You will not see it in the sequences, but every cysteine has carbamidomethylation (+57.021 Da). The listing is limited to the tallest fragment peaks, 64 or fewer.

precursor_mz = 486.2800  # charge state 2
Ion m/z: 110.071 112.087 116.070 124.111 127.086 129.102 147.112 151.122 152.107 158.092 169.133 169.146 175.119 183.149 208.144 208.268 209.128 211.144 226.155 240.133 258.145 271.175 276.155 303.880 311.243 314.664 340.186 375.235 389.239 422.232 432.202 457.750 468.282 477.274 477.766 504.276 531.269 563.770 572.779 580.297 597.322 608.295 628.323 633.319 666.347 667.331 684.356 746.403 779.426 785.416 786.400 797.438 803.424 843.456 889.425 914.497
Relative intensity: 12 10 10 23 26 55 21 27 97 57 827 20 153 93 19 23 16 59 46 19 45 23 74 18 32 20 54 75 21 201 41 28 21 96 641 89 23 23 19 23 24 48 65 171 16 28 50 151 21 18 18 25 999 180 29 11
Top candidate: KPLEDTIR
How sure: 50%
Runners-up: PKLEDTIR (25%)
These differ by one swap of neighbours.
Observed mass: 970.545 Da
Explained peaks, assuming the first:
y1: 175.119
y4: 504.276
y5: 633.319
y6: 746.403
y7: 843.456
y7²⁺: 422.232
b2: 226.155
b4: 468.282
b6: 684.356
b7: 797.438
y1-NH3: 158.092
y2-NH3: 271.175
b2-H2O: 208.144
b2-NH3: 209.128
b6-H2O: 666.347
b6-NH3: 667.331
b7-H2O: 779.426
a3: 311.243
p-H2O²⁺: 477.274
p-NH3²⁺: 477.766
int(PL-CO): 183.149
int(PL): 211.144
int(PLE): 340.186
imm R-NH3: 112.087

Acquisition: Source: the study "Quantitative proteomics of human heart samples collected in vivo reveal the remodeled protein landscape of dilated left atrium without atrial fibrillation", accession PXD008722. Sample from Homo sapiens. The sample: material: right atrium biopsy; clinical group: mitral valve regurgitation; fraction: 7. The protein sample was treated with trypsin for digestion. Acquired on Q Exactive with HCD.